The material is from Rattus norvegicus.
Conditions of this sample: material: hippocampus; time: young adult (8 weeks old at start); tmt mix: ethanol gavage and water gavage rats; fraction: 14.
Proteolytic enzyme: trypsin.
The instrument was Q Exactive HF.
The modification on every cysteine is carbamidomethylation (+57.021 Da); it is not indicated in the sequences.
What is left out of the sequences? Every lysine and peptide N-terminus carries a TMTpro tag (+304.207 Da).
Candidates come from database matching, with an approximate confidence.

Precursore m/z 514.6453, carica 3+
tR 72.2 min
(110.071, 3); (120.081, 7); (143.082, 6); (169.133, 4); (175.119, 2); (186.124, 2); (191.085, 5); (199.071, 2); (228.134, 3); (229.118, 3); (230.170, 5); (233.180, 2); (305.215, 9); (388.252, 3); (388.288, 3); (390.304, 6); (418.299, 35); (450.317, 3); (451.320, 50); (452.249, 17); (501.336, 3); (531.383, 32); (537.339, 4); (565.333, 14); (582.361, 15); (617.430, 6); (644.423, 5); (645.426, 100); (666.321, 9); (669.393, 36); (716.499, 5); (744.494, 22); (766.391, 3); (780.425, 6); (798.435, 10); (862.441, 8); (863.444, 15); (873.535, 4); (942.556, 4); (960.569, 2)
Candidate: LLNVESMK - 0.99
Modifications: only the fixed ones | Molecular formula: C56[13C]14H122N12[15N]4O19S | Mass error: -0.2 ppm | Explained intensity: 77% | Species: Rattus norvegicus | Measured neutral mass: 1540.914 Da
Fragment assignments:
* 228.134 = internal LN
* 229.118 = internal VE
* 305.215 = tag ion
* 390.304 = a1
* 418.299 = b1
* 451.320 = y1
* 531.383 = b2
* 565.333 = y2-NH3
* 582.361 = y2
* 617.430 = a3
* 645.426 = b3
* 669.393 = y3
* 716.499 = a4
* 744.494 = b4
* 780.425 = y4-H2O
* 798.435 = y4
* 873.535 = b5
* 942.556 = b6-H2O
* 960.569 = b6